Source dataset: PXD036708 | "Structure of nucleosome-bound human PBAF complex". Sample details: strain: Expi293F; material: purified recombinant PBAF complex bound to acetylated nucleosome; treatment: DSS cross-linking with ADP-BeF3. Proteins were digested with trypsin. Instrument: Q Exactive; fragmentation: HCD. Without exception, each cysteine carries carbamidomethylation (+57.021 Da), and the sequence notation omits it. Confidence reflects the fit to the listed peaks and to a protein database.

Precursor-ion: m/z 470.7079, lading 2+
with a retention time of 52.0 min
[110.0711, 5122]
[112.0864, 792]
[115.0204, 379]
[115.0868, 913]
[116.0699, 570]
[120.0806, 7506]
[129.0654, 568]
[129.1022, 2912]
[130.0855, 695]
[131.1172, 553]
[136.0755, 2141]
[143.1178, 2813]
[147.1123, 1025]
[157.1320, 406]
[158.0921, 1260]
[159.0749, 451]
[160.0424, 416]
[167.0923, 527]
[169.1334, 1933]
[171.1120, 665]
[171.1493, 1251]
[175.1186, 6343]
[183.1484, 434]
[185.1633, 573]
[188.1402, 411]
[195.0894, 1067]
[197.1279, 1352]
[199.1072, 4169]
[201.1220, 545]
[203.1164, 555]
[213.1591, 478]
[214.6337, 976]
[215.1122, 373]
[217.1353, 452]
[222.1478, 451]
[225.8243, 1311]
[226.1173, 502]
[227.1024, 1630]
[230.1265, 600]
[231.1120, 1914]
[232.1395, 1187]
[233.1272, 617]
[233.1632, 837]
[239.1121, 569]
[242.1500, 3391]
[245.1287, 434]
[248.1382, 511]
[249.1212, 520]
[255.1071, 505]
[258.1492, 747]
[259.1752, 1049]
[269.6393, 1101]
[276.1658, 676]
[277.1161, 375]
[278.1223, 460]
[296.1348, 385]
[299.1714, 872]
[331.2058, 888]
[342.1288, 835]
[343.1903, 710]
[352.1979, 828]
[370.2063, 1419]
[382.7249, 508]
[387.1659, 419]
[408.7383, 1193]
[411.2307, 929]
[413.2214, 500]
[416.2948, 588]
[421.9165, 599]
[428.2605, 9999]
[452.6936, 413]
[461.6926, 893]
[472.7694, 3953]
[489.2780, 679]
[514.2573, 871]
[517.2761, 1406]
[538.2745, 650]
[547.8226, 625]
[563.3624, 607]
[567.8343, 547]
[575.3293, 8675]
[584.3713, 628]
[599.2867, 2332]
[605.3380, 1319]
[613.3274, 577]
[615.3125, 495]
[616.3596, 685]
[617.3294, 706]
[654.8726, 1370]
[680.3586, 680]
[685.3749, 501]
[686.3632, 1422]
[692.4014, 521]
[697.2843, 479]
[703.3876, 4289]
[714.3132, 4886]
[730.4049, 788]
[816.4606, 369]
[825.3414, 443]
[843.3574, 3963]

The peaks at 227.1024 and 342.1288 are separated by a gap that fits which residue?
Spacing 115.0264 -> aspartate (D), residue mass 115.0269.

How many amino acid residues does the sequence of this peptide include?
The peptide is 8 residues long.

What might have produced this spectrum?
1. PEDEGHTR (0.98)

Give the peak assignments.
110.07 = immonium H, 112.09 = immonium R-17, 158.09 = y1-17, 175.12 = y1, 199.11 = a2, 227.10 = b2, 276.17 = y2, 278.12 = internal GHT-18, 296.13 = internal GHT, 342.13 = b3, 413.22 = y3, 599.29 = y5, 697.28 = y6-17, 714.31 = y6, 825.34 = y7-18, 843.36 = y7

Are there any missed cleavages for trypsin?
No site was missed.

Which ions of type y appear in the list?
y1, y2, y3, y5, y6 and y7.

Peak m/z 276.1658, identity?
Peak m/z 276.1658 -> y2: the last 2 residues (TR), charge 1+.

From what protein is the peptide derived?
Bromodomain-containing protein 7 (BRD7, Q9NPI1), residues 484 to 491.